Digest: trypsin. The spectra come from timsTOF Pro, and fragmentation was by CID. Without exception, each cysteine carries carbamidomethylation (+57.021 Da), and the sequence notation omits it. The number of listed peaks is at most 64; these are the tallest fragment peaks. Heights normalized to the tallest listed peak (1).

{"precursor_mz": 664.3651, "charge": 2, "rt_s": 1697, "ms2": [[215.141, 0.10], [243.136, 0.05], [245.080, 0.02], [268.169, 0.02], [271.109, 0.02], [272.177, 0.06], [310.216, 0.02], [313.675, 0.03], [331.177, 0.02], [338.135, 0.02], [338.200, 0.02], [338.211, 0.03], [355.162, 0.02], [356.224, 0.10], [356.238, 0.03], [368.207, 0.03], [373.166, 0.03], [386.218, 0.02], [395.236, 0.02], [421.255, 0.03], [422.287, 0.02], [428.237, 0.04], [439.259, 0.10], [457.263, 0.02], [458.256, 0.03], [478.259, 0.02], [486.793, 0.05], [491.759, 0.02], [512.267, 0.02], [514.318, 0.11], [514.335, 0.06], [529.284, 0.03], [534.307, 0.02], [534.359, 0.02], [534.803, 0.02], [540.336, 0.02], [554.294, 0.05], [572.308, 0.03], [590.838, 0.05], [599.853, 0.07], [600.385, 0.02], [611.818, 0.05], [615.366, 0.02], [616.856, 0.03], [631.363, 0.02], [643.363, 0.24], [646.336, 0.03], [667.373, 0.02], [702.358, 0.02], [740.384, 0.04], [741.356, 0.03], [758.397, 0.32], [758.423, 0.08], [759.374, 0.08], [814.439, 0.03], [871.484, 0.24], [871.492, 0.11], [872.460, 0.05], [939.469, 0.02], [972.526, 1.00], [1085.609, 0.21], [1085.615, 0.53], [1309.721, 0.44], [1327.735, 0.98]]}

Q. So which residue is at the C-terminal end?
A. That is arginine (R).

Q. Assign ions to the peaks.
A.
215.141	a2
243.136	b2
272.177	y2
313.675	y5-NH3²⁺
338.211	b3-H2O
356.224	b3
368.207	y3-H2O
386.218	y3
439.259	b4-H2O
478.259	y8-NH3²⁺
514.318	y4
534.307	y9-H2O²⁺
599.853	y10²⁺
643.363	y5
667.373	b6-H2O
740.384	y6-H2O
741.356	y6-NH3
758.397	y6
814.439	b7
871.484	y7
972.526	y8
1085.609	y9
1327.735	parent

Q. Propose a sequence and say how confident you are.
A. ELLTLDEKNPR
Certainty: 99%